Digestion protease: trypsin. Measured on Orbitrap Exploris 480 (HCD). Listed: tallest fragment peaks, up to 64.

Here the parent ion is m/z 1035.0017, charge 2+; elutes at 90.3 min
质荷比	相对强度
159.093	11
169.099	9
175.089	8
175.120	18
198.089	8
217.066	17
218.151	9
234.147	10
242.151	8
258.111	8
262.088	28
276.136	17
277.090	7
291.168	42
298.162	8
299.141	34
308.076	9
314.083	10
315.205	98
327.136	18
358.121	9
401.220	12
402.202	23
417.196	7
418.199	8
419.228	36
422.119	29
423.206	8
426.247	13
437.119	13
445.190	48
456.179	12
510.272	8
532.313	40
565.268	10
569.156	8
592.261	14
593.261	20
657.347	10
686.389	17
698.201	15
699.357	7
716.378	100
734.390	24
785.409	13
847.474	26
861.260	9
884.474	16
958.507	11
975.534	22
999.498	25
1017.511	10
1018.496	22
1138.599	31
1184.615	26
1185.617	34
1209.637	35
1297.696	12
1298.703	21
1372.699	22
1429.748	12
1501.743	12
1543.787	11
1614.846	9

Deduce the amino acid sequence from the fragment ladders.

For the precursor at m/z 1035.0017 in charge state 2+, the neutral mass is 2067.989 Da.

y series, reading in from the C-terminus, initial value water plus a proton (19.018):
y1 175.120: +156.102 = R
y ion 510.272: +335.152 = a gap, not read here
y ion 657.347: +147.075 = F
y ion 785.409: +128.062 = Q
y ion 884.474: +99.065 = V
y ion 999.498: +115.024 = D
y ion 1184.615: +185.117 = K(+57.02)
y ion 1297.696: +113.081 = L/I
Step from the last y ion to MH+: 771.30 = a gap, not read here

For the b series, read from the N-terminus and start from a proton (1.007):
b2 327.136: +326.129 = a mass that would fit Y + Y
b3 456.179: +129.043 = E

Between the cleavages of b 456.179 and y 1297.696, by the precursor mass: 316.13 = tentatively C(+57.02) + R, order unknown

Partial sequence: <gap 326.129>E<gap 316.13>LK(+57.02)DVQF<gap 335.152>R. Any L could be I.

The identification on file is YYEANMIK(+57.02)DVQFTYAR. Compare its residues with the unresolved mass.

326.129 = YY (calculated 326.127)
316.13 = ANM (calculated 316.121)
335.152 = TYA (calculated 335.148)
The peptide's calculated mass is 2067.972 Da.

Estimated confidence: 90%
Fragment matches: 175.12 -> y1, 299.14 -> a2, 327.14 -> b2, 456.18 -> b3, 510.27 -> y4, 593.26 -> b9(2+), 657.35 -> y5, 785.41 -> y6, 884.47 -> y7, 999.50 -> y8, 1184.62 -> y9, 1185.62 -> y9 isotope, 1297.70 -> y10